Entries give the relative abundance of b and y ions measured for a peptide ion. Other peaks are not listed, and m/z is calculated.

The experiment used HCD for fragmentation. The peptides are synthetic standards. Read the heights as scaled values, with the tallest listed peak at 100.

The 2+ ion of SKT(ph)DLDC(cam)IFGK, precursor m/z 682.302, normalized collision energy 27
147.113 32 y1+
204.134 38 y2+
216.134 100 b2+
351.203 50 y3+
464.287 10 y4+
512.175 19 b4+
624.317 57 y5+
625.259 9 b5+
638.786 10 y10++
739.344 29 y6+
740.286 12 b6+
852.428 29 y7+
967.455 38 y8+
1013.401 18 b8+
1148.469 33 y9+
1160.469 11 b9+

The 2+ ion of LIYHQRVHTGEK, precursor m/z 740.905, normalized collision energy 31
147.113 6 y1+
227.175 25 b2+
333.177 25 y3+
434.225 44 y4+
524.296 6 b8++
527.298 12 b4+
546.289 38 y9++
571.283 19 y5+
574.820 6 b9++
603.331 12 b10++
627.821 100 y10++
667.852 69 b11++
684.363 19 y11++
811.457 12 b6+
826.453 19 y7+
910.526 19 b7+
954.512 31 y8+
1047.585 38 b8+
1091.570 25 y9+
1254.634 25 y10+

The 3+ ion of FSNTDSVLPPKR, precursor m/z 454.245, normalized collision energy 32
175.119 14 y1+
235.108 7 b2+
249.163 15 y4++
305.705 2 y5++
398.756 1 y7++
400.267 19 y3+
497.319 100 y4+
506.793 3 y9++
563.814 3 y10++
565.225 1 b5+
607.330 4 y11++
610.404 29 y5+
709.472 7 y6+
796.504 13 y7+
911.531 12 y8+
1012.579 4 y9+

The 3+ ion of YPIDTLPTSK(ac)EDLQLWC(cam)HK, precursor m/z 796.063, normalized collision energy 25
147.113 6 y1+
261.123 26 b2+
284.172 10 y2+
372.187 1 y5++
374.207 10 b3+
436.216 2 y6++
444.202 21 y3+
489.234 14 b4+
492.758 10 y7++
550.271 7 y8++
590.282 8 b5+
614.793 1 y9++
630.282 29 y4+
644.327 4 b11++
699.845 4 y10++
701.840 4 b12++
703.366 31 b6+
743.366 34 y5+
758.383 4 b13++
793.885 4 y12++
822.412 2 b14++
842.412 100 y13++
871.424 15 y6+
878.954 8 b15++
898.954 15 y14++
901.467 7 b8+
949.477 20 y15++
984.508 10 y7+
988.499 10 b9+
1006.991 47 y16++
1063.533 41 y17++
1099.535 15 y8+
1112.059 7 y18++
1120.538 2 b18++
1158.604 2 b10+
1228.578 11 y9+
1287.647 5 b11+
1398.683 1 y10+
1402.674 12 b12+
1683.816 5 y13+

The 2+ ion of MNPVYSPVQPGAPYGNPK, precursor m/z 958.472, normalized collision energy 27
244.166 11 y2+
246.091 32 b2+
343.143 18 b3+
358.208 2 y3+
415.230 5 y4+
442.212 31 b4+
605.275 16 b5+
612.822 10 y12++
656.338 7 y13++
692.307 19 b6+
737.870 3 y14++
746.383 4 y7+
803.405 4 y8+
835.930 42 y16++
888.428 2 b8+
900.457 100 y9+
1016.487 5 b9+
1028.516 14 y10+
1127.584 5 y11+
1224.637 95 y12+
1241.598 3 b12+
1311.669 64 y13+
1474.733 38 y14+
1573.801 2 y15+
1670.854 5 y16+

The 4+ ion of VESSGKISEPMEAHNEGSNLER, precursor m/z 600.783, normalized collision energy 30
175.119 10 y1+
229.118 41 b2+
304.162 1 y2+
495.225 12 y13+++
528.247 15 y9++
563.765 15 y10++
628.287 8 y11++
647.643 4 y17+++
666.650 6 y18+++
675.342 14 y6+
693.807 8 y12++
695.660 9 y19+++
724.671 100 y20+++
742.333 68 y13++
767.685 35 y21+++
804.385 11 y7+
806.855 5 y14++
850.371 39 y15++
906.913 28 y16++
917.457 6 b9+
918.428 22 y8+
999.471 2 y18++
1055.486 8 y9+
1126.524 4 y10+
1255.566 2 y11+

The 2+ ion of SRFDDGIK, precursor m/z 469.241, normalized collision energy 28
147.113 80 y1+
260.197 7 y2+
317.218 67 y3+
432.245 27 y4+
506.236 47 b4+
621.263 87 b5+
678.284 100 b6+
694.341 13 y6+
791.368 100 b7+

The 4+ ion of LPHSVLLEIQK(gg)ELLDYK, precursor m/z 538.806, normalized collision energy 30
147.113 29 y1+
211.144 6 b2+
267.655 4 b5++
310.176 88 y2+
324.197 6 b6++
348.203 8 b3+
380.739 6 b7++
425.203 46 y3+
435.235 8 b4+
445.261 12 b8++
511.779 15 y7++
534.303 64 b5+
538.287 46 y4+
575.809 22 y8++
632.351 49 y9++
647.388 100 b6+
651.371 38 y5+
680.377 25 y16+++
696.872 30 y10++
751.422 11 b12++
753.414 36 y11++
760.472 23 b7+
780.414 34 y6+
807.964 8 b13++
809.956 7 y12++
889.514 41 b8+
1002.598 6 b9+
1022.552 26 y7+
1150.610 9 y8+

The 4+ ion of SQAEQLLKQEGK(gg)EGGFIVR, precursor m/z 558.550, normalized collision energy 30
175.119 15 y1+
216.098 87 b2+
267.674 2 y4++
274.187 17 y2+
287.135 11 b3+
387.271 21 y3+
389.216 1 y7++
416.178 3 b4+
487.932 3 y12+++
510.285 10 y8++
513.783 2 b9++
525.626 4 y13+++
534.340 15 y4+
538.796 13 y9++
544.236 3 b5+
563.321 6 y14+++
591.361 26 y5+
603.317 6 y10++
606.007 14 y15+++
606.815 5 b11++
648.383 100 y6+
649.022 8 y16+++
657.320 5 b6+
667.347 20 y11++
672.701 72 y17+++
686.360 3 b18+++
715.387 2 y18+++
731.394 48 y12++
770.404 4 b7+
777.425 68 y7+
787.936 50 y13++
844.478 35 y14++
908.507 17 y15++
1076.585 5 y9+
1205.627 2 y10+

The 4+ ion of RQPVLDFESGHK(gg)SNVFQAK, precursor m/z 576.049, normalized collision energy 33
147.113 21 y1+
191.614 3 b3++
218.150 20 y2+
241.148 14 b4++
247.142 5 y4++
285.167 78 b2+
346.208 8 y3+
382.220 4 b3+
481.288 100 b4+
493.277 28 y4+
586.812 17 y9++
592.345 5 y5+
594.372 25 b5+
615.323 14 y10++
658.839 52 y11++
706.388 8 y6+
709.399 91 b6+
723.360 34 y12++
793.420 27 y7+
796.894 34 y13++
854.408 48 y14++
855.421 18 b14++
856.468 14 b7+
910.950 15 y15++
1035.558 17 y8+

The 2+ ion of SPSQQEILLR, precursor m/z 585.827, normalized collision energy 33
175.119 36 y1+
185.092 54 b2+
272.124 13 b3+
288.203 21 y2+
386.240 1 y6++
400.183 13 b4+
401.287 38 y3+
450.269 4 y7++
493.785 4 y8++
514.371 33 y4+
528.241 6 b5+
542.311 76 y9++
643.414 57 y5+
657.284 6 b6+
770.368 5 b7+
771.472 90 y6+
899.531 40 y7+
986.563 100 y8+
996.536 5 b9+
1083.616 2 y9+

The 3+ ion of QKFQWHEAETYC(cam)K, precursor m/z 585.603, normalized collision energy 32
147.113 48 y1+
307.143 100 y2+
404.229 12 b3+
470.207 38 y3+
519.221 55 y8++
571.254 53 y4+
612.261 55 y9++
643.302 3 b10++
676.290 18 y10++
700.297 35 y5+
724.833 3 b11++
749.825 98 y11++
771.334 95 y6+
813.872 10 y12++
900.377 93 y7+
1037.436 30 y8+
1223.515 17 y9+

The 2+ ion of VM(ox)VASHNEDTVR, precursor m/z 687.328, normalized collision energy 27
175.119 23 y1+
247.111 87 b2+
274.187 3 y2+
346.180 53 b3+
375.235 48 y3+
417.217 26 b4+
435.707 8 y7++
479.223 12 y8++
490.262 10 y4+
504.249 5 b5+
514.741 25 y9++
564.276 70 y10++
619.305 14 y5+
637.793 53 y11++
641.308 11 b6+
733.348 38 y6+
755.350 6 b7+
870.406 44 y7+
884.393 5 b8+
957.438 100 y8+
999.420 24 b9+
1028.476 88 y9+
1100.468 3 b10+
1127.544 74 y10+
1199.536 4 b11+